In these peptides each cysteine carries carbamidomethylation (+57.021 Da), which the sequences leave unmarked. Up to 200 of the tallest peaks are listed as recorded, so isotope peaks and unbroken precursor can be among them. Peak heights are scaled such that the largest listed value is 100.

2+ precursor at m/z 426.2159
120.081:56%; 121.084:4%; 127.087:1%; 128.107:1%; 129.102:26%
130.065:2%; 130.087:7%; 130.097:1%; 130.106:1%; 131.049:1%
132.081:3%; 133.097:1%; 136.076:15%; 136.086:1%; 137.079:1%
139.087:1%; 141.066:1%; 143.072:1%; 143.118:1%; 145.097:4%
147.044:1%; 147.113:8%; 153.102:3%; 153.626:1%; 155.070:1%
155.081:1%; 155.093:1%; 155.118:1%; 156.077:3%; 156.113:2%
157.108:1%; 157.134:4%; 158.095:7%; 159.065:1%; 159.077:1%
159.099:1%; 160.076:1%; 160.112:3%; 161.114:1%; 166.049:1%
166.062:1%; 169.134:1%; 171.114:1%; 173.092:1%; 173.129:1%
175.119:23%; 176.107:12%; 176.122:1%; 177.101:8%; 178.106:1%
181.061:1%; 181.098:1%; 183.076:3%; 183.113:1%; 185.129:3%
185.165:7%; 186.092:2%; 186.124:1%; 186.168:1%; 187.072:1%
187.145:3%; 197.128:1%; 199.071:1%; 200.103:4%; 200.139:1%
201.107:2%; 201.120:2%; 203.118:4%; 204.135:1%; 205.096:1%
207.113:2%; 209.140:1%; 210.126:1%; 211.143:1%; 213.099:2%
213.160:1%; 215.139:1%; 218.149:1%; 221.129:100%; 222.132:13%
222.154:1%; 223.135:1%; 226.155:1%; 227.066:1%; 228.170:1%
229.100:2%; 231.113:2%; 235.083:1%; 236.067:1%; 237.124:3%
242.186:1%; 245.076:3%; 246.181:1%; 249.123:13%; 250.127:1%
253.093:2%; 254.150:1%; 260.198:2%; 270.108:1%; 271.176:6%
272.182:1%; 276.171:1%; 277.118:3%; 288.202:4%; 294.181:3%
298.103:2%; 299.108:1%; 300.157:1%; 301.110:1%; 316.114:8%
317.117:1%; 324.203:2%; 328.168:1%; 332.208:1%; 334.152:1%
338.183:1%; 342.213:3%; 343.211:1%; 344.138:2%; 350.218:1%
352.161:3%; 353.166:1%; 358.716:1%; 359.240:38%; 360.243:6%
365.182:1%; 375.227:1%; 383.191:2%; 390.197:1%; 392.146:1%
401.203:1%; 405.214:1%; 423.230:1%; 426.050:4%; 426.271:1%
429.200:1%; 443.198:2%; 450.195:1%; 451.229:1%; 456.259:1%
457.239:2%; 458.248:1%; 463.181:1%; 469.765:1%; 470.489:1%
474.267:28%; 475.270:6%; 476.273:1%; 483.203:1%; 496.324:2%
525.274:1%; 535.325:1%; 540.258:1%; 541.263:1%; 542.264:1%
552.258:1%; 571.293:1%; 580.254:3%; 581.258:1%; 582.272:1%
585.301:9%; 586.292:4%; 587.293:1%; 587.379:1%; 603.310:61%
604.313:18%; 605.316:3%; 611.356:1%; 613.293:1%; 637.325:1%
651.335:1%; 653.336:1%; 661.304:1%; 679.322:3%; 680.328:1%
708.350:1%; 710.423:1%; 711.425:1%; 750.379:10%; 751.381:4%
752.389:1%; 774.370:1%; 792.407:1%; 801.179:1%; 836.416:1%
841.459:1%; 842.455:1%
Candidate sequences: {"TFEDAIR": 0.99}
Molecular formula: C37H58N10O13 | Calculated monoisotopic mass: 850.4185 Da | Precursor error: -1.4 ppm | Share of listed intensity explained: 63% | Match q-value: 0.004 | Observed mass: 850.417 Da | Order not shown by the fragments: none
Peaks accounted for:
221.129: a2
603.310: y5
120.081: immonium F
359.240: y3
474.267: y4
175.119: y1
604.313: y5 M+1
222.132: a2 M+1
249.123: b2
750.379: y6
585.301: y5-H2O
316.114: internal-EDA
475.270: y4 M+1
271.176: y2-NH3
360.243: y3 M+1
751.381: y6 M+1
121.084: immonium F M+1
288.202: y2
157.134: internal-AI-CO
277.118: internal-FE
342.213: y3-NH3
245.076: internal-ED
605.316: y5 M+2
185.129: internal-AI
457.239: y4-NH3
298.103: internal-EDA-H2O
231.113: b2-H2O
227.066: internal-ED-H2O
250.127: b2 M+1
392.146: internal-FED
176.122: y1 M+1
159.077: internal-DA-CO
187.072: internal-DA
300.157: internal-DAI
157.108: y1-H2O
752.389: y6 M+2
429.200: internal-EDAI
223.135: a2 M+2
463.181: internal-FEDA
456.259: y4-H2O
476.273: y4 M+2
317.117: internal-EDA M+1
299.108: internal-EDA-H2O M+1
272.182: y2-NH3 M+1

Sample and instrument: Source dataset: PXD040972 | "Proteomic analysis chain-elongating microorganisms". A chain-elongating enrichment culture dominated by Clostridium kluyveri was grown in batch bioreactors with ethanol as the only substrate (or with added acetate or butyrate) to test whether the catabolic stoichiometry shifts, for example to direct ethanol-to-hexanoate conversion. Whole-cell shotgun proteomics compared biomass from the inoculum with samples taken at the start of later metabolic phases of the ethanol-only batch, each injected in technical replicate. Conditions of this sample: organism: Clostridium kluyveri-dominated enrichment culture; material: cell pellet; medium: mineral medium. Digest: trypsin. Data were collected with HCD fragmentation on Q Exactive.